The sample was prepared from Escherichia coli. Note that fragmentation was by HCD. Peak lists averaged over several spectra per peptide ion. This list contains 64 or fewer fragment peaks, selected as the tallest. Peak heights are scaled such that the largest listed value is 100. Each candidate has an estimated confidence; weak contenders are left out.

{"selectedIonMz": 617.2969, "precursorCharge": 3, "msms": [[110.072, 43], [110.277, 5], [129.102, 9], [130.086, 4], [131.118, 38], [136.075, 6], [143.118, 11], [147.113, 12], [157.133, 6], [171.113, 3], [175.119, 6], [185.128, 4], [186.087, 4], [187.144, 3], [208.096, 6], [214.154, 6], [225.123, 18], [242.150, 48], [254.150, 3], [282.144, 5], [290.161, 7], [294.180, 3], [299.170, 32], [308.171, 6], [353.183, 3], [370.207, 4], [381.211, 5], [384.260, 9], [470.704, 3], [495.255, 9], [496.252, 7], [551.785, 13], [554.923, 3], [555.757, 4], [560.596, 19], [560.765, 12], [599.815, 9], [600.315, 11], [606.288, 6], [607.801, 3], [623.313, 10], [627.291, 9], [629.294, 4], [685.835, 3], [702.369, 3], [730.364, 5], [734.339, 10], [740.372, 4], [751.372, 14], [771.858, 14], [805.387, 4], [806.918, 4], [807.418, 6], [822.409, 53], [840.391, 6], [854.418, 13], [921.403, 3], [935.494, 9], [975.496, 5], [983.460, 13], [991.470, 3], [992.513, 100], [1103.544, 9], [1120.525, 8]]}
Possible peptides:
#1 GLHGDLHHENIMFSSR, 99%
Molecular formula: C79H120N26O24S
Cleavages seen: 11 of 15
Stretches of unproven order: G1-L2, G4-D5, F13-S15
Peak identities: 110.07 [Imm-H] | 143.12 [a2] | 171.11 [b2] | 175.12 [y1] | 290.16 [b3-H2O] | 308.17 [b3] | 496.25 [y4] | 555.76 [b10(2+)] | 560.60 [y14(3+)] | 560.77 [y9(2+)] | 627.29 [y5] | 629.29 [y10(2+)] | 685.84 [y11(2+)] | 702.37 [a7] | 730.36 [b7] | 734.34 [y12-H2O(2+)] | 740.37 [y6] | 771.86 [y13(2+)] | 840.39 [y14(2+)] | 854.42 [y7] | 983.46 [y8] | 1120.53 [y9]